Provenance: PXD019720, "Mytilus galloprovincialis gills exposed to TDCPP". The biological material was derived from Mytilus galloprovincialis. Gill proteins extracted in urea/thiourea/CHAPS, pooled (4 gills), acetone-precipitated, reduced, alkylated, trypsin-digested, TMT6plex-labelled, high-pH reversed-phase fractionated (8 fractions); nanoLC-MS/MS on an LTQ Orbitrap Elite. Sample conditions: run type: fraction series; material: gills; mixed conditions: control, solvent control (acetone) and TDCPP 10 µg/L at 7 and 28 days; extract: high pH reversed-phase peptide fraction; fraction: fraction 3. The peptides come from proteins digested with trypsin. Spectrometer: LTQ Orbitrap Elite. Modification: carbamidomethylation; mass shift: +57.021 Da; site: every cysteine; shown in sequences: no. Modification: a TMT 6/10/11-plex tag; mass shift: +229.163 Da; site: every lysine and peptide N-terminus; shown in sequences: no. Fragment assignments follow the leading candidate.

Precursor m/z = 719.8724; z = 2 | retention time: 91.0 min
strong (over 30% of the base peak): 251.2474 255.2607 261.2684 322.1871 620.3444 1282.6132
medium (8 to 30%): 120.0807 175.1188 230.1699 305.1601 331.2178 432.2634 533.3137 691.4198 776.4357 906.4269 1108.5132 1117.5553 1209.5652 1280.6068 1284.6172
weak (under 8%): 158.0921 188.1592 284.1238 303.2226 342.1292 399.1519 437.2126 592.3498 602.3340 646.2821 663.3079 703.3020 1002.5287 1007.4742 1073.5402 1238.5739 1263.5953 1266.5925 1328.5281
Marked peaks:
120.0807  F immonium
158.0921  y1-17
175.1188  y1
230.1699  tag ion
284.1238  internal GPE
303.2226  a1
305.1601  y2-17
322.1871  y2
331.2178  b1
342.1292  internal PED
399.1519  internal GPED
432.2634  b2
437.2126  y3
533.3137  b3
592.3498  a4
602.3340  b4-18
620.3444  b4
646.2821  y5-17
663.3079  y5
703.3020  y6-17
776.4357  b6
906.4269  y8
1002.5287  b8
1007.4742  y9
1108.5132  y10
1117.5553  b9
Top candidate: TTTSVGPEDFR
ID confidence: almost certain
PTMs: only the fixed ones; Calculated monoisotopic mass: 1437.7303 Da; Bond coverage: 8 of 10; Residues whose order the peaks leave open: V5-G6, P7-E8